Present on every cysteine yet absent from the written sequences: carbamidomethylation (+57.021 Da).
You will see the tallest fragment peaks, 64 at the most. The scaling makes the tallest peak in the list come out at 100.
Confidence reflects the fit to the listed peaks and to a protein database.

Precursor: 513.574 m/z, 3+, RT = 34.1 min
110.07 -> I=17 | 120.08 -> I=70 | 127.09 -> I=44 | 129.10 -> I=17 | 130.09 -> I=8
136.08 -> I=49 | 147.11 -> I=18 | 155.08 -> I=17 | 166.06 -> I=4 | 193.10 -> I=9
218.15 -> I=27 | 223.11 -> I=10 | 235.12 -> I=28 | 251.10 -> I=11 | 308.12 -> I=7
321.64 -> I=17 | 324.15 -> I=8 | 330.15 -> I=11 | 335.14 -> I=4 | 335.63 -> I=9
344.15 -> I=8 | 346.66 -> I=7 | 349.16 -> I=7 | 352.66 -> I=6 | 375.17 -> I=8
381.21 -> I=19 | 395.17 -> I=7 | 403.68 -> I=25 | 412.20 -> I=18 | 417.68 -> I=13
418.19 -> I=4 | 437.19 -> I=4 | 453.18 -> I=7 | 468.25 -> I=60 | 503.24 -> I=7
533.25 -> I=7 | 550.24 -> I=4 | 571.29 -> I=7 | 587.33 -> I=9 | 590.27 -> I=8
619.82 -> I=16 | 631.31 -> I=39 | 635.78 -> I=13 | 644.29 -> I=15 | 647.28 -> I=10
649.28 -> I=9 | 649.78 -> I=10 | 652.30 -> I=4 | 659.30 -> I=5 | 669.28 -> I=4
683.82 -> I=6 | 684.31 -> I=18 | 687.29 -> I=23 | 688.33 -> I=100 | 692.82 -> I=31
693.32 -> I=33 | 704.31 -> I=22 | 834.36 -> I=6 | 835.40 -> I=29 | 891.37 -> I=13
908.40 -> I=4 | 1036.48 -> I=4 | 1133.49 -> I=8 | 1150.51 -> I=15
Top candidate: GPPHNSNFGYSYAK
Probability: 0.99
Mods: none | Chemical formula: C70H95N19O21 | Explained intensity: 80% | Backbone bonds with an ion: 12 of 13 | Protein match: GDP-L-fucose synthase (GFUS, Q13630) | Protein positions: 134-147 | Organism: Homo sapiens | Order not shown by the fragments: G1-P2
Marked peaks: 147.11 y1+ | 218.15 y2+ | 381.21 y3+ | 468.25 y4+ | 631.31 y5+ | 688.33 y6+ | 835.40 y7+ | 1036.48 y9+ | 1150.51 y10+ | 644.29 y11++ | 692.82 y12++ | 155.08 b2+ | 503.24 b5+ | 590.27 b6+ | 704.31 b7+ | 352.66 b7++ | 908.40 b9+ | 129.10 y1-H2O+ | 130.09 y1-NH3+ | 1133.49 y10-NH3+ | 635.78 y11-NH3++ | 683.82 y12-H2O++ | 684.31 y12-NH3++ | 687.29 b7-NH3+ | 344.15 b7-NH3++ | 834.36 b8-NH3+ | 417.68 b8-NH3++ | 891.37 b9-NH3+ | 127.09 a2+ | 223.11 int YS-CO | 235.12 int PH | 251.10 int YS | 308.12 int GYS | 349.16 int PHN | 533.25 int PPHNS | 550.24 int PHNSN | 110.07 immonium H | 120.08 immonium F | 136.08 immonium Y | 693.32 y12++ 13C

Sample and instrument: The sample originates from Homo sapiens. Fragmentation was carried out by HCD.